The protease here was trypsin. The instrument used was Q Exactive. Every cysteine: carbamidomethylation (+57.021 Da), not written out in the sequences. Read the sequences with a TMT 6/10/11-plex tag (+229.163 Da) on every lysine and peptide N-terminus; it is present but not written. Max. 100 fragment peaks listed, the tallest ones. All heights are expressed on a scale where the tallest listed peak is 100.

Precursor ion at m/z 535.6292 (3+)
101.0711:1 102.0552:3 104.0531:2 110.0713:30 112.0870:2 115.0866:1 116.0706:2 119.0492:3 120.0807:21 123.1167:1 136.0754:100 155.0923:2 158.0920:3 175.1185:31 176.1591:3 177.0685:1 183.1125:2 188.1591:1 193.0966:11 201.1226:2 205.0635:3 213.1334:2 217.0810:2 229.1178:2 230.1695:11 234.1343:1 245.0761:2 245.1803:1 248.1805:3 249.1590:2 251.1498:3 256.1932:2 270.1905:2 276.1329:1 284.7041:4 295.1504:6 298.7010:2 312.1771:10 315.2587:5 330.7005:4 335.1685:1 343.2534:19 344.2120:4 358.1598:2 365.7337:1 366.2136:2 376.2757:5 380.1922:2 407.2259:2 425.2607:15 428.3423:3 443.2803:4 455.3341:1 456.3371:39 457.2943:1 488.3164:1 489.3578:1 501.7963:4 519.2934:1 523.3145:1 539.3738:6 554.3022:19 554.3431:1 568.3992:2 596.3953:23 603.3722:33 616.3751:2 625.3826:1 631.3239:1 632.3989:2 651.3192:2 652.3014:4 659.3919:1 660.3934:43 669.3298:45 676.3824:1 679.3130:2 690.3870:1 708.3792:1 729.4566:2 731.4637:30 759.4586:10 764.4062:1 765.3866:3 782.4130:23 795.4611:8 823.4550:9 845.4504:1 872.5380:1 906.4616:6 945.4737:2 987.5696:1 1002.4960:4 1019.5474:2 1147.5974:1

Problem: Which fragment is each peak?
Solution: 175.1185 y1+ +R, 312.1771 y2+ +H, 425.2607 y3+ +L, 213.1334 y3++, 554.3022 y4+ +E, 669.3298 y5+ +D, 335.1685 y5++, 782.4130 y6+ +I, 945.4737 y7+ +Y, 1002.4960 y8+ +G, 343.2534 b1+ +L, 456.3371 b2+ +L, 603.3722 b3+ +M[Oxidation], 660.3934 b4+ +G, 823.4550 b5+ +Y, 158.0920 y1-NH3+, 295.1504 y2-NH3+, 651.3192 y5-H2O+, 652.3014 y5-NH3+, 764.4062 y6-H2O+, 765.3866 y6-NH3+, 539.3738 b3-CH4SO+, 596.3953 b4-CH4SO+, 759.4586 b5-CH4SO+, 872.5380 b6-CH4SO+, 987.5696 b7-CH4SO+, 315.2587 a1+, 428.3423 a2+, 632.3989 a4+, 795.4611 a5+, 177.0685 internal-M[Oxidation]G-CO, 201.1226 internal-ID-CO, 205.0635 internal-M[Oxidation]G, 217.0810 internal-DE-CO, 229.1178 internal-ID, 245.0761 internal-DE, 251.1498 internal-LH, 358.1598 internal-IDE, 380.1922 internal-ELH, 102.0552 imm(E), 104.0531 imm(M), 110.0713 imm(H), 112.0870 imm(R-NH3), 136.0754 imm(Y), 230.1695 tag ion

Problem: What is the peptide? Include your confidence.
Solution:
* LLM[Oxidation]GYIDELHR	99%

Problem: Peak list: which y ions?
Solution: y1, y2, y3, y4, y5, y6, y7 and y8.

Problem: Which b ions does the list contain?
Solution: b1, b2, b3, b4 and b5.

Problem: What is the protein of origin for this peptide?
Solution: Transcription elongation regulator 1 (NEMVEDRAFT_v1g183813, A7RZN2), residues 801 to 811.

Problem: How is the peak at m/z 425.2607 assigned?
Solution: m/z 425.2607 = y3+; the last 3 residues (LHR), charge 1+.